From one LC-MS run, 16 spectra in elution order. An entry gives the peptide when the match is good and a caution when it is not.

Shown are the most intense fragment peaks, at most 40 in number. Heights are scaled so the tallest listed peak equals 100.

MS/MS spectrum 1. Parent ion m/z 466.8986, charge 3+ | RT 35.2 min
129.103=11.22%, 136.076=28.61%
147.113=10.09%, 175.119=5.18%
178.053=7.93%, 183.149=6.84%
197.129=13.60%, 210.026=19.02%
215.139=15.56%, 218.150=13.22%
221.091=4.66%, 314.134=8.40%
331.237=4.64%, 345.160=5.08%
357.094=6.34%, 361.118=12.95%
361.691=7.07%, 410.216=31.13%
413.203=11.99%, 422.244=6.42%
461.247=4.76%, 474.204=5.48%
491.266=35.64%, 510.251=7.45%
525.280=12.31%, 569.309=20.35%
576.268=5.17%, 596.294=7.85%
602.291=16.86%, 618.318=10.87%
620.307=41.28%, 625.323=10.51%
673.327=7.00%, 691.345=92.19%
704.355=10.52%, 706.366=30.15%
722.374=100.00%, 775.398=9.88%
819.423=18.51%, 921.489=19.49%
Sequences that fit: {"YGEGASKHFGFAK": 0.99}
Chemical formula: C65H91N17O18; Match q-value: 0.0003
Fragment assignments:
- 129.103: y1-H2O
- 136.076: imm(Y)
- 147.113: y1
- 218.150: y2
- 221.091: b2
- 422.244: y4
- 461.247: y8^2
- 525.280: y10^2
- 569.309: y5
- 618.318: y12^2
- 706.366: y6
- 921.489: y8

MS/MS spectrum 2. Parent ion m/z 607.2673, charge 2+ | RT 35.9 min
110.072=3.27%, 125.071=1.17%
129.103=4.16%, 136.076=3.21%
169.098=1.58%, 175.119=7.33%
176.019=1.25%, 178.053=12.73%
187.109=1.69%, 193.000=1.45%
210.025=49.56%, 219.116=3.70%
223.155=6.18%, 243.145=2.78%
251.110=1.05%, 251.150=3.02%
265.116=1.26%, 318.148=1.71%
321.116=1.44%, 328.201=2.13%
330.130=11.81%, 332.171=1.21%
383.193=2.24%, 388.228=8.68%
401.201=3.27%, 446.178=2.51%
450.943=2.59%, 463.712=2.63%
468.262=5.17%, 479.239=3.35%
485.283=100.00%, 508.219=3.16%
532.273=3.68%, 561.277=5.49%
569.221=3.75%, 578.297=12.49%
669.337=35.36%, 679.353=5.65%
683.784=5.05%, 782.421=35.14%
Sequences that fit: no reliable match

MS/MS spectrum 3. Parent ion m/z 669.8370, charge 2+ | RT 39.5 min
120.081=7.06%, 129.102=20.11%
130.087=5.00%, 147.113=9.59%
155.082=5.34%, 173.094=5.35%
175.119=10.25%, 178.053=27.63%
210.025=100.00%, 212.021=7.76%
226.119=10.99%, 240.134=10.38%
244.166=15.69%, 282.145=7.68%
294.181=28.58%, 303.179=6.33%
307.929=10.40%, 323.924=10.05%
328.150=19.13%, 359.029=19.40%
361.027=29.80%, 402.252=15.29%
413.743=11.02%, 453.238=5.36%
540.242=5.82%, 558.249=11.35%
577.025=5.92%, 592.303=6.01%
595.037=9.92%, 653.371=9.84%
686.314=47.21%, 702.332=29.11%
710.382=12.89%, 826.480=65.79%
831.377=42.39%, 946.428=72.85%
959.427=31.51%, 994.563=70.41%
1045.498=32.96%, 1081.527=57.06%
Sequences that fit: {"KENGEAGPYVFK": 0.99}
Chemical formula: C61H91N15O19; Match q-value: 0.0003
Fragment assignments:
- 120.081: imm(F)
- 129.102: y1-H2O
- 130.087: y1-NH3
- 147.113: y1
- 226.119: AGP internal
- 240.134: b2-H2O
- 294.181: y2
- 540.242: b5-H2O
- 558.249: b5
- 653.371: y5
- 686.314: b7
- 710.382: y6
- 946.428: b9
- 1045.498: b10
- 1081.527: y10

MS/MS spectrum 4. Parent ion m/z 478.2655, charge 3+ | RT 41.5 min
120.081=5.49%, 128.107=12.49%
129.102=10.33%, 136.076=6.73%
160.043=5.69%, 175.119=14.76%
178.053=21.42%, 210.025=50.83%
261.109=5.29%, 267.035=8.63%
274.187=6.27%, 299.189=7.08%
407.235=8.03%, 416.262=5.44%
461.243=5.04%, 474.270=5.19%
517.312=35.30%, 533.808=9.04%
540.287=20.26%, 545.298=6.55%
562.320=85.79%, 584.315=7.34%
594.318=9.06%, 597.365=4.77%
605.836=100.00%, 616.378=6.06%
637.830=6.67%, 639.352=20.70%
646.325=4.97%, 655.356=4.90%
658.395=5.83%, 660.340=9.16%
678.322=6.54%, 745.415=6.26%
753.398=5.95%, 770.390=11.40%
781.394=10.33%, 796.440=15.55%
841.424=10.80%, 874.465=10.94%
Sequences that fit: {"LAM[+15.9949]KVEEVTAVAR": 0.99}
Chemical formula: C61H109N17O20S; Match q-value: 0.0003
Fragment assignments:
- 175.119: y1
- 416.262: y4
- 517.312: y5
- 594.318: b11^2
- 616.378: y6
- 660.340: y12^2
- 745.415: y7
- 874.465: y8

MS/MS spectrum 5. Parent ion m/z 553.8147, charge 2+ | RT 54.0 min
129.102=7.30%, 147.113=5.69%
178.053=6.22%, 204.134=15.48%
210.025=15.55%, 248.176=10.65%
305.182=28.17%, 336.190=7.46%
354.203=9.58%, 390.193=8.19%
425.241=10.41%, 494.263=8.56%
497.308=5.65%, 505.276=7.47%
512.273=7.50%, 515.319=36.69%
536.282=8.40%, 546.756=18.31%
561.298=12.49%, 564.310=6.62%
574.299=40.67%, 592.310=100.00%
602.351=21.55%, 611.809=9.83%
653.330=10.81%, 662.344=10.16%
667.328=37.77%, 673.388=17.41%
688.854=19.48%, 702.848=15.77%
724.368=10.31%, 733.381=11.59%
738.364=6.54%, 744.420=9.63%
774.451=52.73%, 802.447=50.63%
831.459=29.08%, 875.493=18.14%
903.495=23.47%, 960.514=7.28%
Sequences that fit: no reliable match

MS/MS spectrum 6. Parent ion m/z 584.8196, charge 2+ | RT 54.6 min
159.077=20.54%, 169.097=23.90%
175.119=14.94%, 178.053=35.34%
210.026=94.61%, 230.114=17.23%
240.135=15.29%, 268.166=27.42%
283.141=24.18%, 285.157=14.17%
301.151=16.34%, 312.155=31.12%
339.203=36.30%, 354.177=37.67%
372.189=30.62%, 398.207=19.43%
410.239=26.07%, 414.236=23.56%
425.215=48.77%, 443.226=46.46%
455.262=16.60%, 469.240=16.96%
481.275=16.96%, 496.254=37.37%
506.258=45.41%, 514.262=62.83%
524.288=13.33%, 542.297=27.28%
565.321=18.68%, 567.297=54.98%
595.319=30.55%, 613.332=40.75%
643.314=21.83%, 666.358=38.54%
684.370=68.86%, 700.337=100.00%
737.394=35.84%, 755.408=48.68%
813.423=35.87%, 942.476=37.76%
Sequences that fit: {"AASAAAAAVAPAVAG": 0.95}
Chemical formula: C50H85N15O17; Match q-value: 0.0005
Fragment assignments:
- 159.077: AS internal
- 169.097: AP internal
- 230.114: b3
- 240.135: APA internal
- 268.166: VAP internal
- 283.141: b4-H2O
- 285.157: AAAA internal
- 301.151: b4
- 339.203: AVAP internal
- 354.177: b5-H2O
- 372.189: b5
- 414.236: y5
- 425.215: b6-H2O
- 443.226: b6
- 496.254: b7-H2O
- 514.262: b7
- 666.358: b9-H2O
- 684.370: b9
- 737.394: b10-H2O
- 755.408: b10
Probable second peptide in the scan: DATQDFEEIGHSNSAK (3+), giving y5 506.258, y6 643.314, y7 700.337, y8 813.423

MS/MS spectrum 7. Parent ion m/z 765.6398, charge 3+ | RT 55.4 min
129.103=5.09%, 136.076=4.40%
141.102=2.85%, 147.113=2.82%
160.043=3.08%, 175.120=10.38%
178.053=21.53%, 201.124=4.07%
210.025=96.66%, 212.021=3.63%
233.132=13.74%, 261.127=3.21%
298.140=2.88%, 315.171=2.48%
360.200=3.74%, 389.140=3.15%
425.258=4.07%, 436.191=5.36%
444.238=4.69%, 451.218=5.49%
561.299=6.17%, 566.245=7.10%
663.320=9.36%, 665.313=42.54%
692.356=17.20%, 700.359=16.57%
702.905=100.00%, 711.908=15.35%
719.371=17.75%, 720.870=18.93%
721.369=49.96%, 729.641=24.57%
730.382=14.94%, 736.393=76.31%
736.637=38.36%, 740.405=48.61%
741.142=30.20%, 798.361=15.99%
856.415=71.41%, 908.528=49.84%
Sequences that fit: none found

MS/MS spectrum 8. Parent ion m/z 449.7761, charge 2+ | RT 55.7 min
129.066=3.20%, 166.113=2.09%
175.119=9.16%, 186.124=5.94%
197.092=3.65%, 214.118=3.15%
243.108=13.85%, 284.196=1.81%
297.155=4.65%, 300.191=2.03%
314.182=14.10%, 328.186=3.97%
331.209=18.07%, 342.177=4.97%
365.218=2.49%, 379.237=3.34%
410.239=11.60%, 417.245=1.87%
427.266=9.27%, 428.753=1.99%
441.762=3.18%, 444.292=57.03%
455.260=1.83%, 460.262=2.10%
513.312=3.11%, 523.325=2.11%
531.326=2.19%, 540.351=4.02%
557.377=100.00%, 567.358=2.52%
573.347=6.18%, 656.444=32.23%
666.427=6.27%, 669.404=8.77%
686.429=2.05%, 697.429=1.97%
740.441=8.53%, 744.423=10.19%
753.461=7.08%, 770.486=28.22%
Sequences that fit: {"GANVILGVR": 0.99}
Chemical formula: C39H71N13O11; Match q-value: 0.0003
Fragment assignments:
- 129.066: b2
- 175.119: y1
- 186.124: NV-CO internal
- 214.118: NV internal
- 243.108: b3
- 284.196: ILG internal
- 314.182: y3-NH3
- 331.209: y3
- 342.177: b4
- 427.266: y4-NH3
- 444.292: y4
- 455.260: b5
- 540.351: y5-NH3
- 557.377: y5
- 656.444: y6
- 753.461: y7-NH3
- 770.486: y7

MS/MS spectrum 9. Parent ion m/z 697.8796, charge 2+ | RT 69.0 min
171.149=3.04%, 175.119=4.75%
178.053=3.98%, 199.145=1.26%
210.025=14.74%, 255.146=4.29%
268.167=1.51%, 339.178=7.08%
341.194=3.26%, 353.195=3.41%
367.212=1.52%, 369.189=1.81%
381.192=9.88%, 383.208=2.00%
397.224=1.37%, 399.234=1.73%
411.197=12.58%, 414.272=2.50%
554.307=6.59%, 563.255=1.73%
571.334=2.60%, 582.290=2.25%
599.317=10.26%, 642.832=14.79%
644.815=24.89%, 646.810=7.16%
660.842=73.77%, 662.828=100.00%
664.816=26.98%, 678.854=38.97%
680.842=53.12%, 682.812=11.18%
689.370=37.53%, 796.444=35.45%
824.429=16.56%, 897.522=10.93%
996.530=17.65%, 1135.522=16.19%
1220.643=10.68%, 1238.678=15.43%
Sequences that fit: {"RLEAEPGAPLWR": 0.90}
Chemical formula: C63H99N19O17; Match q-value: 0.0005
Fragment assignments:
- 175.119: y1
- 397.224: PLW internal
- 399.234: b3
- 554.307: y4-NH3
- 571.334: y4
- 582.290: b5-NH3
- 599.317: b5
- 689.370: precursor-NH3^2
- 796.444: y7
- 824.429: b8
- 996.530: y9
- 1220.643: b11

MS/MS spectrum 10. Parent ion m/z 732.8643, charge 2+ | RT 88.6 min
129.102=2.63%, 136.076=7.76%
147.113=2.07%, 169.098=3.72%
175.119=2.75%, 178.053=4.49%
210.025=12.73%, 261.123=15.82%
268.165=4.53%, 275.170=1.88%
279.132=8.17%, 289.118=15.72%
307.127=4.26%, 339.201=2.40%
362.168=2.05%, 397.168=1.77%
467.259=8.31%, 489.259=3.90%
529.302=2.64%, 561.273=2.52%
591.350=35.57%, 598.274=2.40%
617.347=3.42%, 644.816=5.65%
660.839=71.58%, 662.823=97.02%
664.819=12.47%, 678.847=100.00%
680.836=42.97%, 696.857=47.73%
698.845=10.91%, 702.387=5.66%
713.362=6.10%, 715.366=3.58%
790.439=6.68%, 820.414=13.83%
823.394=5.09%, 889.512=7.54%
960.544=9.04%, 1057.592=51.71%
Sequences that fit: unassigned

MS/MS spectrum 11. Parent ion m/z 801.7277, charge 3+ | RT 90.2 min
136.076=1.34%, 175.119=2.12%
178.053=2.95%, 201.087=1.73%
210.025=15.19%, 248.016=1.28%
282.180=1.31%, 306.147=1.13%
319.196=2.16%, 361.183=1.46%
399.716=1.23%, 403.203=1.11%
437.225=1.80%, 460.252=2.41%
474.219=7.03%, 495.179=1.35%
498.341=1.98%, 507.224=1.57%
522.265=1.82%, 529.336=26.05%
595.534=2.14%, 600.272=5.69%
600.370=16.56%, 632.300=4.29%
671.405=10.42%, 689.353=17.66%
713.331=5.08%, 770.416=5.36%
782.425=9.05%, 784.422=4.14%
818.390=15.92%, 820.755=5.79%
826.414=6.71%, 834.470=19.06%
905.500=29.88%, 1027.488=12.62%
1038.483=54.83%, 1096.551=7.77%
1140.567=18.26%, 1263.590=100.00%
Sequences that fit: {"AANAHTFISNLPQGYETQVGER": 0.90}
Chemical formula: C104H159N31O35; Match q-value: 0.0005
Fragment assignments:
- 136.076: imm(Y)
- 175.119: y1
- 361.183: y3
- 460.252: y4
- 632.300: y11^2
- 689.353: y6
- 713.331: b7
- 818.390: y7
- 826.414: b8
- 1027.488: b10
- 1038.483: y9
- 1140.567: b11
- 1263.590: y11

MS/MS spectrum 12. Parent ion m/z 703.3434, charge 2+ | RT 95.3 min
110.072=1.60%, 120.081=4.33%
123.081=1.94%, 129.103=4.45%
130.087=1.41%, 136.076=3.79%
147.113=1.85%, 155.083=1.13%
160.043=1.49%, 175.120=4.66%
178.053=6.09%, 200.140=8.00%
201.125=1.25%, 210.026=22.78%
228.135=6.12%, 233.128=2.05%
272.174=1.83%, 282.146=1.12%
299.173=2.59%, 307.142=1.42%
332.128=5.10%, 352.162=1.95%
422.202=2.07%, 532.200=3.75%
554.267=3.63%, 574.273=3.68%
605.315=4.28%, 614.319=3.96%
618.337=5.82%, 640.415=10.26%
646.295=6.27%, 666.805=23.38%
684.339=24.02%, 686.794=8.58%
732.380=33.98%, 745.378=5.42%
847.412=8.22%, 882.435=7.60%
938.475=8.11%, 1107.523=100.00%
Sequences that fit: {"NLAPYDGGLSGWR": 0.85, "other": 0.15}
Chemical formula: C63H92N18O19; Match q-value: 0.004
Fragment assignments:
- 136.076: imm(Y)
- 175.120: y1
- 200.140: a2
- 201.125: LS internal
- 228.135: b2
- 282.146: b3-NH3
- 299.173: b3
- 554.267: y10^2
- 618.337: y5
- 732.380: y7
- 847.412: y8
- 1107.523: y10

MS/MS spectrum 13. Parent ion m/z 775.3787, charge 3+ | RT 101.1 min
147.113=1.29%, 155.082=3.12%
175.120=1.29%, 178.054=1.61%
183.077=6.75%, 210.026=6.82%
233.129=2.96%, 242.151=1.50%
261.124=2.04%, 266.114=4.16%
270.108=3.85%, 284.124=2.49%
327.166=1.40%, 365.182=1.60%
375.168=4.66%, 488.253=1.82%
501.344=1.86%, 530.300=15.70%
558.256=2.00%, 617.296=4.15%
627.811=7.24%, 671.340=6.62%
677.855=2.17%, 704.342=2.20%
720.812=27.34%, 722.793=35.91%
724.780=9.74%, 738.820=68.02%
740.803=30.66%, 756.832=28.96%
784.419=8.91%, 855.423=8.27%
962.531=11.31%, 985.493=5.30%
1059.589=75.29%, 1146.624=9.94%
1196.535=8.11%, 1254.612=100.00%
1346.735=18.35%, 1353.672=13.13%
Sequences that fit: {"EGPAPYNLEVPEYRFTEGQK": 0.90}
Chemical formula: C105H154N26O34; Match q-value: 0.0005
Fragment assignments:
- 147.113: y1
- 266.114: b3-H2O
- 284.124: b3
- 375.168: PYN internal
- 488.253: PYNL internal
- 617.296: PYNLE internal
- 627.811: y10^2
- 855.423: y14^2
- 985.493: y16^2
- 1254.612: y10
- 1353.672: y11

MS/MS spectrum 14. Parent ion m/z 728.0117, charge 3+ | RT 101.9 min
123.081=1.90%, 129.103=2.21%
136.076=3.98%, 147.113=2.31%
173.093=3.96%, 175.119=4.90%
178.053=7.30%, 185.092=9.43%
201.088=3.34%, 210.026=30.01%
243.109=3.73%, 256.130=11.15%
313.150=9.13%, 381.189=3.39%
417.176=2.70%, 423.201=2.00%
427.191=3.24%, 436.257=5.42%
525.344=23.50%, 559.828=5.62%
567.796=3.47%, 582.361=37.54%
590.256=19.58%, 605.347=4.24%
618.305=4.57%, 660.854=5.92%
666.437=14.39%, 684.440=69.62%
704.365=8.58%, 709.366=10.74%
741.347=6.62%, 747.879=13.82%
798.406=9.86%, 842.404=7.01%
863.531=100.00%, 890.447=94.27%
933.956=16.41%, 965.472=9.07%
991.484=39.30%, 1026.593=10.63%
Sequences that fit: {"AEDSPSTSSSDDLFGLELRR": 0.90}
Chemical formula: C90H144N26O37; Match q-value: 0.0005
Fragment assignments:
- 173.093: a2
- 175.119: y1
- 201.088: b2
- 559.828: y9^2
- 660.854: y11^2
- 704.365: y12^2
- 747.879: y13^2
- 798.406: y14^2
- 890.447: y16^2
- 933.956: y17^2
- 991.484: y18^2

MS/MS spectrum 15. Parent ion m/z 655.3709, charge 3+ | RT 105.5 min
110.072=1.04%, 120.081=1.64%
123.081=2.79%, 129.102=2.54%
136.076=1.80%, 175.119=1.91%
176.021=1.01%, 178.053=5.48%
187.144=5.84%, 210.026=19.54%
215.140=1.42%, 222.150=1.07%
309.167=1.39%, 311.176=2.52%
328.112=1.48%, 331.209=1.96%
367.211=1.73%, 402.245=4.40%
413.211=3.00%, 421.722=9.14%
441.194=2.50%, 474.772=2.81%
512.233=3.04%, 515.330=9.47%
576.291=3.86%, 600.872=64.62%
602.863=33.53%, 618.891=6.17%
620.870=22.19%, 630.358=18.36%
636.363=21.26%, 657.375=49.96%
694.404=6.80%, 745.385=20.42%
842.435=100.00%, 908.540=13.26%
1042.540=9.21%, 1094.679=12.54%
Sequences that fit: {"TLVRYFKTLPDDLAGVR": 0.99}
Chemical formula: C90H146N24O25; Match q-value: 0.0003
Fragment assignments:
- 120.081: imm(F)
- 136.076: imm(Y)
- 175.119: y1
- 187.144: a2
- 215.140: b2
- 328.112: PDD internal
- 331.209: y3
- 402.245: y4
- 413.211: y8-NH3^2
- 421.722: y8^2
- 512.233: PDDLA internal
- 515.330: y5
- 630.358: y6
- 745.385: y7
- 842.435: y8
- 908.540: b7

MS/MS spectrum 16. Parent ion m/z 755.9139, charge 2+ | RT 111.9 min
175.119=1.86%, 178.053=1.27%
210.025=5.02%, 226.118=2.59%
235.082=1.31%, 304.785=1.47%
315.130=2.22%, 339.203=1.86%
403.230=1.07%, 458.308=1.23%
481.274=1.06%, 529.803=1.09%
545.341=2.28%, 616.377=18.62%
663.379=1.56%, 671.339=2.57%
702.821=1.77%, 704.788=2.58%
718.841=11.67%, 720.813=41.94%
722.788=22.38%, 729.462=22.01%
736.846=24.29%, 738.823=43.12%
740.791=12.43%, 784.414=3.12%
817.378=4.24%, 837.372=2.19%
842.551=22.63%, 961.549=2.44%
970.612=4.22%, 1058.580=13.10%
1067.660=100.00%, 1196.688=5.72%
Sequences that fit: {"GAADEPQLIASGILR": 0.99}
Chemical formula: C65H111N19O22; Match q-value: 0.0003
Fragment assignments:
- 175.119: y1
- 226.118: PQ internal
- 315.130: b4
- 339.203: PQL internal
- 458.308: y4
- 545.341: y5
- 616.377: y6
- 729.462: y7
- 842.551: y8
- 970.612: y9
- 1067.660: y10
- 1196.688: y11

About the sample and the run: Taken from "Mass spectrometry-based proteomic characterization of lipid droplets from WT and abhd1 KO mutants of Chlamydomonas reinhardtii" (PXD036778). The material is from Chlamydomonas reinhardtii. Experimental condition: material: isolated lipid droplets; treatment: nitrogen starvation; genotype: wild type. Digestion: trypsin. Instrument = Q Exactive HF.